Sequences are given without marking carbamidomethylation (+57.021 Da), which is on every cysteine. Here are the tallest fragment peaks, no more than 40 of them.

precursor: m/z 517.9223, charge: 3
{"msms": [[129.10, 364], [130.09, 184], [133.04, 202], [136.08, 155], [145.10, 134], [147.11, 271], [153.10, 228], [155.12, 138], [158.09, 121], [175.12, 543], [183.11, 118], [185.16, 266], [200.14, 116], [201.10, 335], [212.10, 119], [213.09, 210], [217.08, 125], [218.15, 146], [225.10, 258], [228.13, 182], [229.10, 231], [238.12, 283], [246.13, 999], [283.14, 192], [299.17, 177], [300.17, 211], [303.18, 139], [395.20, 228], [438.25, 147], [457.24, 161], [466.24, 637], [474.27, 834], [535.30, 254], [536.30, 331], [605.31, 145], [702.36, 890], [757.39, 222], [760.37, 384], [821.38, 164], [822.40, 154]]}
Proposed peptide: HSGIAPGTEPMPTTR (almost certain, 99%)
Monoisotopic mass: 1550.7511 Da
Error: -3.9 ppm
Share of listed intensity explained: 36%
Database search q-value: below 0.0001
Protein: Cullin-9 (Cul9, Q80TT8)
Organism: Mus musculus
Fragment assignments: 175.12 [y(1)] | 474.27 [y(4)] | 605.31 [y(5)] | 702.36 [y(6)] | 225.10 [b(2)] | 395.20 [b(4)] | 466.24 [b(5)] | 158.09 [y(1)-NH3] | 457.24 [y(4)-NH3] | 438.25 [a(5)]

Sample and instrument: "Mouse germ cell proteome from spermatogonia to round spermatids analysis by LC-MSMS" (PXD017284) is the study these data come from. The sample was taken from Mus musculus. Recorded for this sample: material: male germ cells; time: round spermatids; fraction: fraction 1. Proteolysis: trypsin. Note that the data were acquired on Q Exactive HF with HCD fragmentation.